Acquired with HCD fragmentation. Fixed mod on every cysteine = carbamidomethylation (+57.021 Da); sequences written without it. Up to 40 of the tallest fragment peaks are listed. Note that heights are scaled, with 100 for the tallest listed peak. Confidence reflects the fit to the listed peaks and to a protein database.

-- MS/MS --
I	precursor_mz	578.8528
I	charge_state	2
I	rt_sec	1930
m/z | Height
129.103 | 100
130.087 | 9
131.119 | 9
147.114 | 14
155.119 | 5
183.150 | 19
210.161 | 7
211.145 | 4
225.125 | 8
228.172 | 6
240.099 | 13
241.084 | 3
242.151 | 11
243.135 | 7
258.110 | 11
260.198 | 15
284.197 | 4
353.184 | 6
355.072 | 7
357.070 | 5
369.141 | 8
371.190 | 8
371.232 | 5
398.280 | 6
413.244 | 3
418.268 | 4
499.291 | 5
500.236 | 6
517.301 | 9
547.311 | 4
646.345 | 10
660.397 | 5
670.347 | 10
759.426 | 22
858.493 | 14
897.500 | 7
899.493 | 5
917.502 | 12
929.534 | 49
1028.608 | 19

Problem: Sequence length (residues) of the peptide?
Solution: Length: 10 residues.

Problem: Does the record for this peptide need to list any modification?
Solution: No modification to report.

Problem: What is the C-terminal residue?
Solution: K, that is, lysine.

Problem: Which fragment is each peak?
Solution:
- 147.114: y1+ +K
- 260.198: y2+ +I
- 517.301: y4+ +QE
- 646.345: y5+ +E
- 759.426: y6+ +L
- 858.493: y7+ +V
- 929.534: y8+ +A
- 1028.608: y9+ +V
- 228.172: b2+ +KV
- 398.280: b4+ +AV
- 897.500: b8+
- 129.103: y1-H2O+
- 130.087: y1-NH3+
- 371.232: y3-H2O+
- 499.291: y4-H2O+
- 210.161: b2-H2O+
- 211.145: b2-NH3+
- 225.125: int(LE-H2O)
- 240.099: int(EQ-H2O)
- 243.135: int(LE)
- 258.110: int(EQ)
- 284.197: int(AVL)
- 413.244: int(AVLE)
- 500.236: int(LEQE)

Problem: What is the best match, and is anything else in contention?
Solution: KVAVLEQEIK
Assignment confidence: high
Likely co-fragmented peptide: LQEQLEATVK/2 at m/z 579.83, with b2+ 242.151, y4+ 418.268, y5+ 547.311, y6+ 660.397, y8+ 917.502